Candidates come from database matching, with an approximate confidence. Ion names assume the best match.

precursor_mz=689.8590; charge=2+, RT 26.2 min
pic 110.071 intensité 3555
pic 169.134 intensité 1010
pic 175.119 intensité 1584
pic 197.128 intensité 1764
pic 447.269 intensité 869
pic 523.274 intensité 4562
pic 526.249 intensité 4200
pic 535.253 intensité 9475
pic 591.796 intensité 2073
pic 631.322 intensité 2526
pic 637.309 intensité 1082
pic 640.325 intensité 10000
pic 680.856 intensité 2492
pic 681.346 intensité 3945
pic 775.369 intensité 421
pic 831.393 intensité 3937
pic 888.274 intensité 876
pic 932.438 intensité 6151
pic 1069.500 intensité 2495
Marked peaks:
  175.119 y1
  523.274 y4
  637.309 y5
  831.393 y7
  932.438 y8
  1069.500 y9
  535.253 y9^2
  591.796 y10^2
  640.325 y11^2
  197.128 b2
  447.269 b4
  526.249 y9-H2O^2
  631.322 y11-H2O^2
  169.134 a2
  680.856 precursor-H2O^2
  681.346 precursor-NH3^2
  110.071 immonium H
Best hit: VPLHTGHNPHNR
Posterior probability: 99%
Close rivals: none in contention
Mods: none
Molecular formula: C59H91N23O16
Theoretical neutral mass: 1377.7014 Da
Error: +1.5 ppm
Backbone bonds with an ion: 8 of 11
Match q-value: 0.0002
From protein: GTP cyclohydrolase-2 (ribA, Q88QH1)
Observed mass: 1377.703 Da
Order not fixed by the main ion series: G6-H7, P9-N11

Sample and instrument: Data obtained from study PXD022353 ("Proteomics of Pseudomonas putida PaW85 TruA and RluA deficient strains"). Taxonomy: Pseudomonas putida KT2440. Recorded for this sample: strain: PaW85 (KT2440 isogenic); material: whole cells; genotype: wild type; medium: M9 glucose + casamino acids; time: mid-log phase. Protease used: trypsin. MS used: LTQ Orbitrap XL.